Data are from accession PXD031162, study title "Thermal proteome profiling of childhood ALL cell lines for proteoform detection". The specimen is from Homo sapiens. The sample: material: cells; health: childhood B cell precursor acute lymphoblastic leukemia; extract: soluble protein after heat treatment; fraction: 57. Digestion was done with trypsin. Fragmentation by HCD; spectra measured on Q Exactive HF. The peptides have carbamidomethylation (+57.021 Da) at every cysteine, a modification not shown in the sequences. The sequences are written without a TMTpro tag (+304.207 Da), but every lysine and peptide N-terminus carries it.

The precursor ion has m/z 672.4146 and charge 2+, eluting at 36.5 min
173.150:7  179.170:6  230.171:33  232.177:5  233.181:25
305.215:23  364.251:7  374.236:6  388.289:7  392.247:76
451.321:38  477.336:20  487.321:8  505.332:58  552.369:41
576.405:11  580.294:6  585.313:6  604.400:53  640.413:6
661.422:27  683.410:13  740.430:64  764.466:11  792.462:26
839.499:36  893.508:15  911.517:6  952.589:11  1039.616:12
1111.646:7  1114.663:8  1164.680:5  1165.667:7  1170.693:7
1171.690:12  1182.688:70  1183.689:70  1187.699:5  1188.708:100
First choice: SIVGMTK
Confidence: high
Modified residues: only the fixed ones
Elemental formula: C47[13C]14H108N10[15N]4O16S
Calculated monoisotopic mass: 1342.8140 Da
Intensity explained: 56%
Bonds covered: 6 of 6
Protein: Sorting nexin-2 (SNX2, O60749)
Organism: Homo sapiens
Neutral mass: 1342.815 Da
Ions assigned:
173.150:7(n/a)  179.170:6(n/a)  230.171:33(n/a)  232.177:5(n/a)  233.181:25(n/a)
305.215:23(whole tag)  364.251:7(a1)  374.236:6(n/a)  388.289:7(n/a)  392.247:76(b1)
451.321:38(y1)  477.336:20(a2)  487.321:8(b2-H2O)  505.332:58(b2)  552.369:41(y2)
576.405:11(a3)  580.294:6(n/a)  585.313:6(n/a)  604.400:53(b3)  640.413:6(n/a)
661.422:27(b4)  683.410:13(y3)  740.430:64(y4)  764.466:11(a5)  792.462:26(b5)
839.499:36(y5)  893.508:15(b6)  911.517:6(n/a)  952.589:11(y6)  1039.616:12(n/a)
1111.646:7(n/a)  1114.663:8(n/a)  1164.680:5(n/a)  1165.667:7(n/a)  1170.693:7(n/a)
1171.690:12(n/a)  1182.688:70(n/a)  1183.689:70(n/a)  1187.699:5(n/a)  1188.708:100(n/a)